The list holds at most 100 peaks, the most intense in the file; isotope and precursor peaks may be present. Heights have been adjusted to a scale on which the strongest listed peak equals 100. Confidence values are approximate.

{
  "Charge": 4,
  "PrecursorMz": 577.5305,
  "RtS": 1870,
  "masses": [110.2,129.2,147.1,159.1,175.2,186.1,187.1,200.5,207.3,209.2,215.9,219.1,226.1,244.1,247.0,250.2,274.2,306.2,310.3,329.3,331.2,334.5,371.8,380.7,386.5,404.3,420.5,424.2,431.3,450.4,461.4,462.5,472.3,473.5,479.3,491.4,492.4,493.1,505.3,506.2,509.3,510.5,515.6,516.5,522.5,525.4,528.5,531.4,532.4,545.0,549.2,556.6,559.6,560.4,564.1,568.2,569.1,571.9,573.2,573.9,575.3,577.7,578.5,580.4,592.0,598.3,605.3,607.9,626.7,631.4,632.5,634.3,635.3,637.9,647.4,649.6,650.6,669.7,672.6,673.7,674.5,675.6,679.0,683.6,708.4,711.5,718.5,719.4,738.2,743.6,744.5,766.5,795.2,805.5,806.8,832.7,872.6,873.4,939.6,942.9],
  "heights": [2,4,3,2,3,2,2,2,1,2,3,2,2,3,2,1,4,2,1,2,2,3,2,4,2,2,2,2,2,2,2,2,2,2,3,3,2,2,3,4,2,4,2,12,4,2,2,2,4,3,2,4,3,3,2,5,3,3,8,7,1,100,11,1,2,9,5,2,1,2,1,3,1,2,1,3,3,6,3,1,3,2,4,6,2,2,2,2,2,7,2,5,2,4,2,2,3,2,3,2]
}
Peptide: TGRAELDEHAEGVHSSDLEVR
Match probability: 99%
Modifications: none | Chemical formula: C94H151N31O37 | Mass error: +1.8 ppm | Residues the ladder does not order: T1-G2, R3-D7, H9-E11, G12-V13, L18-E19
Assignments:
516.5 → y4+
598.3 → b17+++ or y16+++
573.2 → prec-H2O++++
743.6 → b7+
683.6 → b13++
605.3 → b11++
679.0 → b19+++
805.5 → y7+
274.2 → y2+
872.6 → b8+
175.2 → y1+
744.5 → b7+ M+1
110.2 → immonium H
159.1 → b2+
631.4 → y5+

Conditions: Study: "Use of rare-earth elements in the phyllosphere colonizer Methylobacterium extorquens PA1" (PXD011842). Derived from Methylorubrum extorquens PA1. Experimental condition: strain: PA1; material: bacterial cells. The enzyme used for digestion was trypsin. Measured on Orbitrap Fusion (HCD). Low-resolution MS/MS; allow 0.5 m/z on fragment masses.